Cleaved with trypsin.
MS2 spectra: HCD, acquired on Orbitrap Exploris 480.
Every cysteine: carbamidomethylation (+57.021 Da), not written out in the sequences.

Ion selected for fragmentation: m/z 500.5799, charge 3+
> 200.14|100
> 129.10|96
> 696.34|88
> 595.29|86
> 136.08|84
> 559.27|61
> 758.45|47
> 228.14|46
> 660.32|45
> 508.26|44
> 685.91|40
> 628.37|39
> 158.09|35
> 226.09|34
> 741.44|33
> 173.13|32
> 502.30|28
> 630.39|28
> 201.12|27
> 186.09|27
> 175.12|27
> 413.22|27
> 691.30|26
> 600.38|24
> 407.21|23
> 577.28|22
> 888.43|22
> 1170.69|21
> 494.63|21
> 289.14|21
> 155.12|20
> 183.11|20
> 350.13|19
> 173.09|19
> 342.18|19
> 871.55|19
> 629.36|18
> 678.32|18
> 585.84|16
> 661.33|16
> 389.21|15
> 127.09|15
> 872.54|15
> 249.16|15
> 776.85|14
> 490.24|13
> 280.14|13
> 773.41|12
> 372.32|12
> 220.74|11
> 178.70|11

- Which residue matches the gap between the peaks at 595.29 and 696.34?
  Gap 101.05: threonine (T), residue mass 101.05.

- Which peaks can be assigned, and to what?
  175.12,y1
407.21,y3
508.26,y4
595.29,y5
696.34,y6
228.14,b2
342.18,b3
413.22,b4
691.30,b6
158.09,y1-NH3
289.14,y2-NH3
490.24,y4-H2O
577.28,y5-H2O
678.32,y6-H2O
200.14,a2
186.09,int. NA
350.13,int. AYD
136.08,immonium Y

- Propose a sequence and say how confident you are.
  NLNAYDITSTTMR, probability 99%
Probable second peptide in the scan: KSLGELIQKLNGAK [z=3] - y4 389.21, y5 502.30, b6 628.37, y6 630.39, y7 758.45, y11 1170.69